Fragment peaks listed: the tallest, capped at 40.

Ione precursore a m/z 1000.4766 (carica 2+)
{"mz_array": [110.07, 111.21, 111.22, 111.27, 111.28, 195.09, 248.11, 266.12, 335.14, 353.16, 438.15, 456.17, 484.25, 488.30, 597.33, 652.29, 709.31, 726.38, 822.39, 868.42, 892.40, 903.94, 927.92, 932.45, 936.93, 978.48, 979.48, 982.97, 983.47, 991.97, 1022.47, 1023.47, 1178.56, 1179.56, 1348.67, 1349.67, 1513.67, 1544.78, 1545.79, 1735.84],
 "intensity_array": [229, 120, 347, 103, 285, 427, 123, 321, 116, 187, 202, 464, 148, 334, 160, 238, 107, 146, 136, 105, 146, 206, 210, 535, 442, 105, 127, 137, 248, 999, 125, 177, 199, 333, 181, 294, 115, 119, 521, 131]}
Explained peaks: immonium H 110.07, b2 195.09, b3-H2O 248.11, b3 266.12, b4-H2O 335.14, b4 353.16, b5-H2O 438.15, b5 456.17, y4 488.30, b7 652.29, b8 709.31, b9 822.39, b11 978.48, b11 13C 979.48, p-NH3++ 991.97, y9 1022.47, y11 1178.56, y13 1348.67, y13 13C 1349.67, y15 1544.78
Top hit: HGASCPVGLGVSC(+71.04)SADRNAK - 0.35; something unlisted - 0.65
Precursor neutral mass: 1998.939 Da

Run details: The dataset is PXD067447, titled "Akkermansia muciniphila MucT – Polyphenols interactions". Sample source (organism): Akkermansia muciniphila ATCC BAA-835. Sample conditions: strain: MucT (ATCC BAA-835); material: cells; medium: basal medium; treatment: vehicle control; time: 12 h. Proteins were proteolysed with trypsin. Recorded with HCD fragmentation (instrument: Orbitrap Exploris 480).